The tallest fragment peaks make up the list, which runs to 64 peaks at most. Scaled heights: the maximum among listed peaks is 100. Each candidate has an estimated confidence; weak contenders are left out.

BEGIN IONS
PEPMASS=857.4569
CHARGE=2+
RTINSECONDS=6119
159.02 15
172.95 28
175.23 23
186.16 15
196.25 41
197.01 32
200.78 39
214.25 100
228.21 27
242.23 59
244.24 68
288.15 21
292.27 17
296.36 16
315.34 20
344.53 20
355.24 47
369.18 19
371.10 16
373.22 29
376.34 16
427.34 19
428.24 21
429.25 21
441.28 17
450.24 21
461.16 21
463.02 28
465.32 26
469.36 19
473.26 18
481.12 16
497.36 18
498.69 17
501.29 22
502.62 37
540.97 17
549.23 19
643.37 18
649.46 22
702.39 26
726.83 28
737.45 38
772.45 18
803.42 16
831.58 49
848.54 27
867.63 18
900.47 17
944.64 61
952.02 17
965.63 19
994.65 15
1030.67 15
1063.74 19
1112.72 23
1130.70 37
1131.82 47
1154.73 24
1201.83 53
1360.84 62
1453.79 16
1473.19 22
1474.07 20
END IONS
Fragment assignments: {"244.24": "y2 +PK", "373.22": "y3 +E", "502.62": "y4 +E", "702.39": "y6 +SI", "831.58": "y7 +E", "944.64": "y8 +I", "1130.70": "y9 +W", "1201.83": "y10 +A", "242.23": "b2 +QI", "355.24": "b3 +I", "1112.72": "y9-H2O", "994.65": "b9-H2O", "1453.79": "b13-NH3", "214.25": "a2", "848.54": "p-H2O(2+)", "159.02": "W immonium"}
Proposed sequence: QIIGTAWIESIEEPK
Estimated probability: 0.98
Monoisotopic mass: 1712.8985 Da
Matched intensity: 38%
Bond coverage: 10 of 14
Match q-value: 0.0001
Observed mass: 1712.899 Da
Order not shown by the fragments: Q1-I2, G4-T5, S10-I11, P14-K15

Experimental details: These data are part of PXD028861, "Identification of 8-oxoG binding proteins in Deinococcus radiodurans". Taxonomy: Deinococcus radiodurans R1 = ATCC 13939 = DSM 20539. Recorded for this sample: strain: R1 (ATCC 13939); material: whole-cell lysate; genotype: wild type; treatment: 8-oxoG-modified RNA bait; medium: TGY; time: harvested at OD600 0.8; extract: RNA affinity pull-down eluate. Protein digestion was performed with trypsin. Fragmentation type: HCD. Low-resolution MS/MS; allow 0.5 m/z on fragment masses.